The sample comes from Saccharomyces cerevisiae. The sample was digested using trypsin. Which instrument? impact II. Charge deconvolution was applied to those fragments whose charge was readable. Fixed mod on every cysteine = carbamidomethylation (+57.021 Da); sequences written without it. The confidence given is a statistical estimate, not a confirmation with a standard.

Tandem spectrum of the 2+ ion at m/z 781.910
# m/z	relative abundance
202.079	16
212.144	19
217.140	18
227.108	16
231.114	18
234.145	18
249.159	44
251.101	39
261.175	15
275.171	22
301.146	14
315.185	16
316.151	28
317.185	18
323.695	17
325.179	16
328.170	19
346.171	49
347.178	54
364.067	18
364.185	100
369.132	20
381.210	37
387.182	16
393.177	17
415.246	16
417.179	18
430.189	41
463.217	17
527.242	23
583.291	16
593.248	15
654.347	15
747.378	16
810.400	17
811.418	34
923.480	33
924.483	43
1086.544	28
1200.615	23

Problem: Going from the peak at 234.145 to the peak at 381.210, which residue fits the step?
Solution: Observed 147.065, residue mass 147.068, matched to phenylalanine (F).

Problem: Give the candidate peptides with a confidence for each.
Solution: LSYIYLNSDIFSK 99%

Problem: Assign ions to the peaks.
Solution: 234.145 [y2+]; 316.151 [int(SDI)]; 346.171 [b3-H2O+]; 364.185 [b3+]; 381.210 [y3+]; 430.189 [int(LNSD)]; 463.217 [int(SDIF)]; 810.400 [y7+]; 923.480 [y8+]; 1086.544 [y9+]

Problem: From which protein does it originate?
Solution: Small ribosomal subunit protein uS3m (VAR1, P02381), residues 210 to 222.

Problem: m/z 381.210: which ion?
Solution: The peak at m/z 381.210 is y3+: the last 3 residues (FSK), charge 1+.